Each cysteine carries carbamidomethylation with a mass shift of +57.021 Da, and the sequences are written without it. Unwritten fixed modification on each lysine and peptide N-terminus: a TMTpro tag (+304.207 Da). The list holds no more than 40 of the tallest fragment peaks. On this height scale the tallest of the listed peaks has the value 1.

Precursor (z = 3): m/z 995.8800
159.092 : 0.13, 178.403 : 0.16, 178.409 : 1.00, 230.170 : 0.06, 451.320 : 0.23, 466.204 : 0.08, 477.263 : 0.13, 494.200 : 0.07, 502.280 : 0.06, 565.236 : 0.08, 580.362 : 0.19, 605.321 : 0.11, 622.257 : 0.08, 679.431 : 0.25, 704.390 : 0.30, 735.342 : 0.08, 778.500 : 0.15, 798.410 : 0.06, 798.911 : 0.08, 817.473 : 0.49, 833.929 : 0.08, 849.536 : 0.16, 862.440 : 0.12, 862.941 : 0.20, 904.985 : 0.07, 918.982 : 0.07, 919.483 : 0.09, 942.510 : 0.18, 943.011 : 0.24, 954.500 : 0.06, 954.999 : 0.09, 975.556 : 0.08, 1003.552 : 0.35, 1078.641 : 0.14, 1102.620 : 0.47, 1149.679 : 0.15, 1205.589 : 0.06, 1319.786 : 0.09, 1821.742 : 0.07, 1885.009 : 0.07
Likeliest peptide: GDQVLWVPGSDHAGIATQAVVEK, probability 99%
PTMs: only the fixed ones; Formula: C121[13C]14H215N31[15N]4O40; Theoretical neutral mass: 2984.6217 Da; Mass error: -1.2 ppm; Intensity explained: 73%; From protein: Valine--tRNA ligase, mitochondrial (VARS2, Q5ST30); Taxon: Homo sapiens; Observed mass: 2984.618 Da; Residues whose order the peaks leave open: G1-D2, P8-H12, T17-Q18
Assignments:
159.092 → imm. W
451.320 → y1
477.263 → b2
494.200 → internal PGSDH
565.236 → internal PGSDHA
580.362 → y2
605.321 → b3
679.431 → y3
704.390 → b4
778.500 → y4
798.410 → b12++
798.911 → b12++ isotope
817.473 → b5
833.929 → b13++
849.536 → y5
862.440 → b14++
862.941 → b14++ isotope
918.982 → b15++
919.483 → b15++ isotope
942.510 → y16++
943.011 → y16++ isotope
954.500 → b16++
954.999 → b16++ isotope
975.556 → a6
1003.552 → b6
1078.641 → y7
1102.620 → b7
1149.679 → y8
1319.786 → y10

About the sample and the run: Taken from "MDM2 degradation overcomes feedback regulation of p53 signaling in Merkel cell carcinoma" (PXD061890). Species sampled: Homo sapiens. Enzyme used for proteolysis: trypsin. Instrument used: Orbitrap Fusion Lumos. Fragmentation used: HCD.